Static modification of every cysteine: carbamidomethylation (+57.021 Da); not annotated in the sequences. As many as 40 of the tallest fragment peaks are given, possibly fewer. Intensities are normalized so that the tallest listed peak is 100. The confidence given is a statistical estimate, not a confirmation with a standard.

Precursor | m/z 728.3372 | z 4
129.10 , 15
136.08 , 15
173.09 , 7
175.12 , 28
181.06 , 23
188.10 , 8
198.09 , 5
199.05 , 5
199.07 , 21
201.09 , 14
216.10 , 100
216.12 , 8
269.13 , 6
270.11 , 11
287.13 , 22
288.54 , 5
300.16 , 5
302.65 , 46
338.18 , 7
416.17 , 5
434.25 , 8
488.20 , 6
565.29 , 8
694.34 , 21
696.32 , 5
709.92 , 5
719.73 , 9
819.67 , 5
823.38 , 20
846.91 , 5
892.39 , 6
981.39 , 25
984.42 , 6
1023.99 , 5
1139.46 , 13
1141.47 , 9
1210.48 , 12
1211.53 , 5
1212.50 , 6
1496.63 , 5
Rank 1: SQAETGEIKGHYLNATAGTCE[Dehydrated]EM[Oxidation]MKR [long shot]; or SQAETGEIKGHYLNATAGTCEE[Dehydrated]M[Oxidation]MKR [long shot]
Same sequence; the site is what is uncertain.
Explained peaks (top candidate): 175.12: y1 +R, 434.25: y3 +MK, 981.39: y7, 1139.46: y9 +GT, 1210.48: y10 +A, 1496.63: y13 +NAT, 216.10: b2 +SQ, 287.13: b3 +A, 416.17: b4 +E, 198.09: b2-18, 199.07: b2-17, 269.13: b3-18, 270.11: b3-17, 188.10: a2, 173.09: int(AT), 201.09: int(AE), 300.16: int(GEI), 136.08: imm. Y

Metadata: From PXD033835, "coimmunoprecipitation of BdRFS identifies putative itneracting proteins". Sample: Brachypodium distachyon. The peptides come from proteins digested with trypsin. Fragment spectra were generated by HCD and measured on Q Exactive HF.